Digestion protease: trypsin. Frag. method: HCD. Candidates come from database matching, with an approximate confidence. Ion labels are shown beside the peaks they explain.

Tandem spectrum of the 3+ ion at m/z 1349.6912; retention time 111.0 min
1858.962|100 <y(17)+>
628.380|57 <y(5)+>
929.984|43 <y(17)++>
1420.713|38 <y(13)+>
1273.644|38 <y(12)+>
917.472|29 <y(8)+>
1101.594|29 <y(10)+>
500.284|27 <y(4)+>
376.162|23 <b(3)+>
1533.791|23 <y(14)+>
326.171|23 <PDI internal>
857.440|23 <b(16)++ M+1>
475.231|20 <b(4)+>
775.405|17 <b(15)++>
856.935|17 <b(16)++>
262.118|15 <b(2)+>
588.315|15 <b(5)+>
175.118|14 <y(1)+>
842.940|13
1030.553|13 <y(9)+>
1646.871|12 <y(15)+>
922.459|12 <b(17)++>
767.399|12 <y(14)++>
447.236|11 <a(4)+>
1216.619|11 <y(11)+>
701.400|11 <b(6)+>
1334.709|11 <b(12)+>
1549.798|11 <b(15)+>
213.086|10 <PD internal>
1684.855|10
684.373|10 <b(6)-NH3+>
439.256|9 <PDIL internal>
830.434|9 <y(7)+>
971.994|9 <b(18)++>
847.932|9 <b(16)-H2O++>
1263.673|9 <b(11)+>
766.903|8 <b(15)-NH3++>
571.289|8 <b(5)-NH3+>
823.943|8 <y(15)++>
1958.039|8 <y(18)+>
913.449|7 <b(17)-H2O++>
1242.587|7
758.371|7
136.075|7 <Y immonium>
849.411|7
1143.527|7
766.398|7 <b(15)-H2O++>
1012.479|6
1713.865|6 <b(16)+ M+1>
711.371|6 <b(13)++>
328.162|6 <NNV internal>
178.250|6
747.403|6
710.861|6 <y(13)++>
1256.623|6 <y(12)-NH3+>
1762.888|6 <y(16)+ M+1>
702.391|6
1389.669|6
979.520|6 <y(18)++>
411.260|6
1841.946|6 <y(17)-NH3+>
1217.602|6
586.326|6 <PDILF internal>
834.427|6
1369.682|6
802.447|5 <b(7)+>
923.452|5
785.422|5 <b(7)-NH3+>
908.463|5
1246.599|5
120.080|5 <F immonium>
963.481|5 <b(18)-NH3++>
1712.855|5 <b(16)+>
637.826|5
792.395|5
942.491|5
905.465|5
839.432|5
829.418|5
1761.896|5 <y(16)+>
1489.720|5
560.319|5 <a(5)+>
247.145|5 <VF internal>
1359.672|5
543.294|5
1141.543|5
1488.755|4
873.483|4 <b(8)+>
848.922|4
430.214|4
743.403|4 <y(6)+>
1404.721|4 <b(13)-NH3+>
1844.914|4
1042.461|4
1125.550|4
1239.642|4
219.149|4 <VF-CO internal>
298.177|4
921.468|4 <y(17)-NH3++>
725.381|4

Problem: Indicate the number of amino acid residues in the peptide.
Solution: The peptide is 37 residues long.

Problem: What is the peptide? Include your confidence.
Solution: FNNVLLTADKFASAGYMVFVPDILFGDAISSDKPIDR - 0.99

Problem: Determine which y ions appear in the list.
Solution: y1, y4, y5, y6, y7, y8, y9, y10, y11, y12, y13, y14, y15, y16, y17 and y18.